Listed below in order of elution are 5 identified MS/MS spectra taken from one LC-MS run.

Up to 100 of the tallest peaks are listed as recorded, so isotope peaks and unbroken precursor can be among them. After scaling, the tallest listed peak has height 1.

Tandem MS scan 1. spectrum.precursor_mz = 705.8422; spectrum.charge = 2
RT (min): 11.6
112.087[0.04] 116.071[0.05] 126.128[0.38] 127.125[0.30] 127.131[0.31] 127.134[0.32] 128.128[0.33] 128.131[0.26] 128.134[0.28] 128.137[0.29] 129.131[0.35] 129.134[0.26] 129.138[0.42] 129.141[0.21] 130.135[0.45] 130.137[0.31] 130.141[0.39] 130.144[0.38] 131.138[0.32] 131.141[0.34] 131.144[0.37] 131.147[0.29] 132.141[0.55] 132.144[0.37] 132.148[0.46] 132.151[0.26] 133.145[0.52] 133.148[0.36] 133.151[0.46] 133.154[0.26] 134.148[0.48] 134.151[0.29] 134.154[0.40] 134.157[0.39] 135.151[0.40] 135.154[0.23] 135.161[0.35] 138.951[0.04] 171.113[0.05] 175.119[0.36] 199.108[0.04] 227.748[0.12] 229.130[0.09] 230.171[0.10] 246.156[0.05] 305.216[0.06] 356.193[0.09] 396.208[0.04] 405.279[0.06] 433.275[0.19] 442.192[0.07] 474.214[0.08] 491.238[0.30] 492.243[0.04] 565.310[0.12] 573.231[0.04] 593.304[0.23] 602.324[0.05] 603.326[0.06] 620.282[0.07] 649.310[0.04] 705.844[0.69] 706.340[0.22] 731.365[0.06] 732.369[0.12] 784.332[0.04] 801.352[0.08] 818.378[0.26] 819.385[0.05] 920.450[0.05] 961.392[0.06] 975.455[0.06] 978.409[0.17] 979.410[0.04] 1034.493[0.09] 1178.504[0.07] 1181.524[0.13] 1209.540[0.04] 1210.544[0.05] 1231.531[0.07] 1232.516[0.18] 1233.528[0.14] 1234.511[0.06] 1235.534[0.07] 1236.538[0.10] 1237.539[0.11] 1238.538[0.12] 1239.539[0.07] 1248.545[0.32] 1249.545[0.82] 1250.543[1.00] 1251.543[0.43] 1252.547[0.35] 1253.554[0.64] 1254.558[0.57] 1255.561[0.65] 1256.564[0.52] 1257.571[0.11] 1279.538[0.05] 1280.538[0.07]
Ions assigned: imm R-NH3 (112.09), tag reporter (126.13), tag reporter (127.13), tag reporter (127.13), tag reporter (127.13), tag reporter (128.13), tag reporter (128.13), tag reporter (128.13), tag reporter (128.14), tag reporter (129.13), tag reporter (129.13), tag reporter (129.14), tag reporter (129.14), tag reporter (130.14), tag reporter (130.14), tag reporter (130.14), tag reporter (130.14), tag reporter (131.14), tag reporter (131.14), tag reporter (131.14), tag reporter (131.15), tag reporter (132.14), tag reporter (132.14), tag reporter (132.15), tag reporter (132.15), tag reporter (133.15), tag reporter (133.15), tag reporter (133.15), tag reporter (133.15), tag reporter (134.15), tag reporter (134.15), tag reporter (134.15), tag reporter (134.16), tag reporter (135.15), tag reporter (135.15), tag reporter (135.16), y1 (175.12), y2-NH3 (229.13), y2 (246.16), cleaved tag (305.22), a1 (405.28), b1 (433.28), int. PTEN (442.19), y4-NH3 (474.21), y4 (491.24), y4 isotope (492.24), a2 (565.31), int. PTENM (573.23), b2 (593.30), y5 (620.28), parent 2+ (705.84), parent 2+ isotope (706.34), y7-NH3 (801.35), y7 (818.38), y7 isotope (819.39), b5 (920.45), y8-NH3 (961.39), y8 (978.41), y8 isotope (979.41), b6 (1034.49)
Top candidate: (tmtpro)-QC(cam)PTENMAR [confident]
Error: -1.2 ppm | Order taken from the database: P3-T4

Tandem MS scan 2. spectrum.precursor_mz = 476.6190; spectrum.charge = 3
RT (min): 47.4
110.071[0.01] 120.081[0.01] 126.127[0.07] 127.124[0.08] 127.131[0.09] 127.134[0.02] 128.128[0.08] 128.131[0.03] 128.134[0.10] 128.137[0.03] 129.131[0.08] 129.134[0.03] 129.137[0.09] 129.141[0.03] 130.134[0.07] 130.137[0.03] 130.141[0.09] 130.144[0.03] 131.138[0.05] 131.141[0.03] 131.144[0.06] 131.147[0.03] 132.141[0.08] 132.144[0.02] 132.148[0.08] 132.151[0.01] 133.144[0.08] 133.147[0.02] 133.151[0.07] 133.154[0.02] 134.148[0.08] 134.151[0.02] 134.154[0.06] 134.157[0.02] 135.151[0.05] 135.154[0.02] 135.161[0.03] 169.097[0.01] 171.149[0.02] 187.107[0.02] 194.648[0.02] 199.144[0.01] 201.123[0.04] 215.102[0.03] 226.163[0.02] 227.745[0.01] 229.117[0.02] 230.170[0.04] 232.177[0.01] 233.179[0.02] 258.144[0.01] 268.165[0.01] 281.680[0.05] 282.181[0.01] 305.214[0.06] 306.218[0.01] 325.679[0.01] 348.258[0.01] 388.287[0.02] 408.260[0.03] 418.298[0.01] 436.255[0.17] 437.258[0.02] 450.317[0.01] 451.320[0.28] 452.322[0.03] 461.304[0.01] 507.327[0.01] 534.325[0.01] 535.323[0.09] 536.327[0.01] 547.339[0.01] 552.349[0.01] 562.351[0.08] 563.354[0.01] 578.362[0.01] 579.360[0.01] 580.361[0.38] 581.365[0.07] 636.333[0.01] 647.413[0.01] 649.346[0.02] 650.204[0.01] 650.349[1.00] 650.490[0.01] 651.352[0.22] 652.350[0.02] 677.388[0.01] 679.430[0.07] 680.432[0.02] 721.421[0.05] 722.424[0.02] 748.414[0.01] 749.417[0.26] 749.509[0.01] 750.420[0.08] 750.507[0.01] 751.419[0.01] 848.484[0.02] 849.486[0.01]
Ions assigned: tag reporter (126.13), tag reporter (127.12), tag reporter (127.13), tag reporter (127.13), tag reporter (128.13), tag reporter (128.13), tag reporter (128.13), tag reporter (128.14), tag reporter (129.13), tag reporter (129.13), tag reporter (129.14), tag reporter (129.14), tag reporter (130.13), tag reporter (130.14), tag reporter (130.14), tag reporter (130.14), tag reporter (131.14), tag reporter (131.14), tag reporter (131.14), tag reporter (131.15), tag reporter (132.14), tag reporter (132.14), tag reporter (132.15), tag reporter (132.15), tag reporter (133.14), tag reporter (133.15), tag reporter (133.15), tag reporter (133.15), tag reporter (134.15), tag reporter (134.15), tag reporter (134.15), tag reporter (134.16), tag reporter (135.15), tag reporter (135.15), tag reporter (135.16), int. VV-CO (171.15), int. VD-CO (187.11), int. VV (199.14), int. VE-CO (201.12), int. VD (215.10), y1 2+ (226.16), int. VE (229.12), y2-H2O 2+ (281.68), y2-H2O 2+ isotope (282.18), cleaved tag (305.21), cleaved tag isotope (306.22), a1 (408.26), b1 (436.26), b1 isotope (437.26), y1 (451.32), y1 isotope (452.32), a2 (507.33), b2 (535.32), b2 isotope (536.33), y2-H2O (562.35), y2-H2O isotope (563.35), y2 (580.36), y2 isotope (581.37), b3 (650.35), b3 isotope (651.35), b3 2nd isotope (652.35), y3 (679.43), y3 isotope (680.43), a4 (721.42), a4 isotope (722.42), b4 (749.42), b4 isotope (750.42), b4 2nd isotope (751.42), b5 (848.48), b5 isotope (849.49)
Top candidate: (tmtpro)-MVDVVEK(tmtpro) [confident]
Error: +0.1 ppm | Order taken from the database: none

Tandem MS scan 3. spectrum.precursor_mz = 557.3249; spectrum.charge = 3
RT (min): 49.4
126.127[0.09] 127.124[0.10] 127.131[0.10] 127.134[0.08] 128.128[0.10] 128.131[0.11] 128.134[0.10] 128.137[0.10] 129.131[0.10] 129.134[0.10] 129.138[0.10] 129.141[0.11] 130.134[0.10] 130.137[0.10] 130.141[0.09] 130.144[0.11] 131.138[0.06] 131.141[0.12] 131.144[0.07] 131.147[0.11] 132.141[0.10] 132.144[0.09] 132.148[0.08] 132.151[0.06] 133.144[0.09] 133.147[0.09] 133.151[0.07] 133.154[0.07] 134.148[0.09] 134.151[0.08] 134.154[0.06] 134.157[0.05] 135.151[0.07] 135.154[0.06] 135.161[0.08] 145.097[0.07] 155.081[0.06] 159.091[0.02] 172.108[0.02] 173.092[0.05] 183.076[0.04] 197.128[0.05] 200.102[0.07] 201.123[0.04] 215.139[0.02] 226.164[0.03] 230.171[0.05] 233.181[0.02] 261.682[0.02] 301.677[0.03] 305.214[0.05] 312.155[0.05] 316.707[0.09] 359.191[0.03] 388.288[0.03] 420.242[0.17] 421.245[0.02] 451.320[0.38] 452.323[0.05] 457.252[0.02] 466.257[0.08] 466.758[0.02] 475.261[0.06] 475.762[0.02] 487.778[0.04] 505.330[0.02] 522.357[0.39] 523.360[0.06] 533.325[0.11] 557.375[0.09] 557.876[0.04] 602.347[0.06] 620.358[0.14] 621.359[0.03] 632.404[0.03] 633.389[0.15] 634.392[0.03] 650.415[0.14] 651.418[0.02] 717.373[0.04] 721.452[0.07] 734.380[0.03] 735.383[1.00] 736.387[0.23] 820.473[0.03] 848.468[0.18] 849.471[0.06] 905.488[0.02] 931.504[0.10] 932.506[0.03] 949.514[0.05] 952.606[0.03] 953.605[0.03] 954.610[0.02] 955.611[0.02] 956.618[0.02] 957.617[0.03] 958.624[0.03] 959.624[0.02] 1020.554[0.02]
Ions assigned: tag reporter (126.13), tag reporter (127.12), tag reporter (127.13), tag reporter (127.13), tag reporter (128.13), tag reporter (128.13), tag reporter (128.13), tag reporter (128.14), tag reporter (129.13), tag reporter (129.13), tag reporter (129.14), tag reporter (129.14), tag reporter (130.13), tag reporter (130.14), tag reporter (130.14), tag reporter (130.14), tag reporter (131.14), tag reporter (131.14), tag reporter (131.14), tag reporter (131.15), tag reporter (132.14), tag reporter (132.14), tag reporter (132.15), tag reporter (132.15), tag reporter (133.14), tag reporter (133.15), tag reporter (133.15), tag reporter (133.15), tag reporter (134.15), tag reporter (134.15), tag reporter (134.15), tag reporter (134.16), tag reporter (135.15), tag reporter (135.15), tag reporter (135.16), int. TA-CO (145.10), int. TA-H2O (155.08), int. AQ-CO (172.11), int. TA (173.09), int. LT-H2O (197.13), int. AQ (200.10), int. LS (201.12), int. LT (215.14), y1 2+ (226.16), y2 2+ (261.68), cleaved tag (305.21), b1 (420.24), b1 isotope (421.25), y1 (451.32), y1 isotope (452.32), a2 (505.33), y2 (522.36), y2 isotope (523.36), b2 (533.33), b3-H2O (602.35), b3 (620.36), b3 isotope (621.36), y3-H2O (632.40), y3-NH3 (633.39), y3-NH3 isotope (634.39), y3 (650.42), y3 isotope (651.42), b4-H2O (717.37), y4 (721.45), b4 (735.38), b4 isotope (736.39), a5 (820.47), b5 (848.47), b5 isotope (849.47), b6-H2O (931.50), b6-H2O isotope (932.51), b6 (949.51), b7 (1020.55)
Top candidate: (tmtpro)-DLSDLTAQAK(tmtpro) [confident]
Error: -0.9 ppm | Order taken from the database: none

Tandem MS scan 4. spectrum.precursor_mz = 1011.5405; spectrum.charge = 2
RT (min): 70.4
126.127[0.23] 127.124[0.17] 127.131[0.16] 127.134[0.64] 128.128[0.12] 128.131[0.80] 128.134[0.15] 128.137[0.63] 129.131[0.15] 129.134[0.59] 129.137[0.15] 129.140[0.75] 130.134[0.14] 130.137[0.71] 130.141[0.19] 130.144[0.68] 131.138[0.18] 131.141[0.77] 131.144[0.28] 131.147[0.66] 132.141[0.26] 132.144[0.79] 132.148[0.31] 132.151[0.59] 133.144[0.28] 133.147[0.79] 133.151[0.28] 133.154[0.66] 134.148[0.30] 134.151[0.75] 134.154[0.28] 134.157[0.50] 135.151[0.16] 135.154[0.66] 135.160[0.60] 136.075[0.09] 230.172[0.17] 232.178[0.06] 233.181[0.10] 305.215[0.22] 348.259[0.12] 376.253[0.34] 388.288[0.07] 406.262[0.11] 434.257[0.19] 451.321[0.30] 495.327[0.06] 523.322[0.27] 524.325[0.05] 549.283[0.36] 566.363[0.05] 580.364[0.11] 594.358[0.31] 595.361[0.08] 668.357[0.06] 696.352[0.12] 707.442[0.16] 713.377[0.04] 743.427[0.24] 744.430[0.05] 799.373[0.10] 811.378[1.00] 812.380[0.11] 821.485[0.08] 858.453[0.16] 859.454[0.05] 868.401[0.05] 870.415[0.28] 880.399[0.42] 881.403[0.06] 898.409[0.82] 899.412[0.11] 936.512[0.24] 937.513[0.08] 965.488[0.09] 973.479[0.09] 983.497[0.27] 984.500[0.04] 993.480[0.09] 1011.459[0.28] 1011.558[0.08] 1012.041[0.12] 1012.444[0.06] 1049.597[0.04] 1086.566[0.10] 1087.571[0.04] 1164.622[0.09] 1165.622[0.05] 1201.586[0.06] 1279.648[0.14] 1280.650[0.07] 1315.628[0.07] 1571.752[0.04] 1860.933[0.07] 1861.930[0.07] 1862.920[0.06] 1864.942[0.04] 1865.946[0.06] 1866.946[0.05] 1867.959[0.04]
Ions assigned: tag reporter (126.13), tag reporter (127.12), tag reporter (127.13), tag reporter (127.13), tag reporter (128.13), tag reporter (128.13), tag reporter (128.13), tag reporter (128.14), tag reporter (129.13), tag reporter (129.13), tag reporter (129.14), tag reporter (129.14), tag reporter (130.13), tag reporter (130.14), tag reporter (130.14), tag reporter (130.14), tag reporter (131.14), tag reporter (131.14), tag reporter (131.14), tag reporter (131.15), tag reporter (132.14), tag reporter (132.14), tag reporter (132.15), tag reporter (132.15), tag reporter (133.14), tag reporter (133.15), tag reporter (133.15), tag reporter (133.15), tag reporter (134.15), tag reporter (134.15), tag reporter (134.15), tag reporter (134.16), tag reporter (135.15), tag reporter (135.15), tag reporter (135.16), imm Y (136.08), cleaved tag (305.22), a1 (348.26), b1 (376.25), y1 (451.32), a2 (495.33), b2 (523.32), b2 isotope (524.33), a3 (566.36), y2 (580.36), b3 (594.36), b3 isotope (595.36), b4 (707.44), y3 (743.43), y3 isotope (744.43), b5 (821.49), y4 (858.45), y4 isotope (859.45), b6 (936.51), b6 isotope (937.51), y5 (973.48), b7 (1049.60), y6 (1086.57), y6 isotope (1087.57), b8 (1164.62), b8 isotope (1165.62), y7 (1201.59), b9 (1279.65), b9 isotope (1280.65), y8 (1315.63), b11 (1571.75)
Top candidate: (tmtpro)-AFALNDLDDYEK(tmtpro) [confident]
Error: +3.1 ppm | Order taken from the database: none

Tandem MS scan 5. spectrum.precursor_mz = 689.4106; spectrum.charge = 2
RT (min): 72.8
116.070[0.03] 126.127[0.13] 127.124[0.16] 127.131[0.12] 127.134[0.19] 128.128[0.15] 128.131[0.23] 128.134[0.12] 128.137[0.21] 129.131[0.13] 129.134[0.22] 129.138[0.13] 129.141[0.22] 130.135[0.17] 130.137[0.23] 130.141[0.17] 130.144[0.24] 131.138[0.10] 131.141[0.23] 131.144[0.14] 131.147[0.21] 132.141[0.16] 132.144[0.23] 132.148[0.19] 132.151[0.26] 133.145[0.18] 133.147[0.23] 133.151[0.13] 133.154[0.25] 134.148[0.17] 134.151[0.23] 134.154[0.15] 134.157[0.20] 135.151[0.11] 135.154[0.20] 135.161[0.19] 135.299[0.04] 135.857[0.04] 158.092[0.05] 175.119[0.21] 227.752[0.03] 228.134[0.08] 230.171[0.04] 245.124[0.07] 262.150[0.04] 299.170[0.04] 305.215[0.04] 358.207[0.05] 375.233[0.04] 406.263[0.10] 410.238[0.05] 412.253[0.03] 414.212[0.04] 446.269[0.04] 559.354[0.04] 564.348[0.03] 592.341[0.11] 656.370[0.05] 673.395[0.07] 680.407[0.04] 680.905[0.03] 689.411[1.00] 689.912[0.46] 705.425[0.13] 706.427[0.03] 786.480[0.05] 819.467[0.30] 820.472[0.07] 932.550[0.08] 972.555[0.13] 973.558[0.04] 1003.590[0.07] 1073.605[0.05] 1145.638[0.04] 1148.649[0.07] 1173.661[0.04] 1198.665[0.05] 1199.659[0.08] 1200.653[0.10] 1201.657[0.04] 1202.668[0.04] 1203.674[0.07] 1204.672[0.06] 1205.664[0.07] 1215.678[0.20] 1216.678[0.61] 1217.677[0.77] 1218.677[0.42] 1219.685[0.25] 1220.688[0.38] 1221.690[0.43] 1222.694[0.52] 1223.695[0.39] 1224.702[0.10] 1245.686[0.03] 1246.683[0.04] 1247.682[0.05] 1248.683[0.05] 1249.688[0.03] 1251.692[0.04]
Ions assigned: tag reporter (126.13), tag reporter (127.12), tag reporter (127.13), tag reporter (127.13), tag reporter (128.13), tag reporter (128.13), tag reporter (128.13), tag reporter (128.14), tag reporter (129.13), tag reporter (129.13), tag reporter (129.14), tag reporter (129.14), tag reporter (130.14), tag reporter (130.14), tag reporter (130.14), tag reporter (130.14), tag reporter (131.14), tag reporter (131.14), tag reporter (131.14), tag reporter (131.15), tag reporter (132.14), tag reporter (132.14), tag reporter (132.15), tag reporter (132.15), tag reporter (133.15), tag reporter (133.15), tag reporter (133.15), tag reporter (133.15), tag reporter (134.15), tag reporter (134.15), tag reporter (134.15), tag reporter (134.16), tag reporter (135.15), tag reporter (135.15), tag reporter (135.16), y1-NH3 (158.09), y1 (175.12), y2-NH3 (245.12), y2 (262.15), int. NIA (299.17), cleaved tag (305.22), y3-NH3 (358.21), y3 (375.23), b1 (406.26), int. LNIA (412.25), int. WLN (414.21), y4 (446.27), y5 (559.35), a2 (564.35), b2 (592.34), y6-NH3 (656.37), y6 (673.40), parent-H2O 2+ (680.41), parent-H2O 2+ isotope (680.91), parent 2+ (689.41), parent 2+ isotope (689.91), b3 (705.43), b3 isotope (706.43), y7 (786.48), b4 (819.47), b4 isotope (820.47), b5 (932.55), y8 (972.56), y8 isotope (973.56), b6 (1003.59)
Top candidate: (tmtpro)-TWLNIALSR [confident]
Error: -2.5 ppm | Order taken from the database: none

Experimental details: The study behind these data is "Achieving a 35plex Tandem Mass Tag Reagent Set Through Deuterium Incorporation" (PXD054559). organism=Homo sapiens. Sample details: material: cells. Proteins were proteolysed with trypsin. Peptides were fragmented with HCD.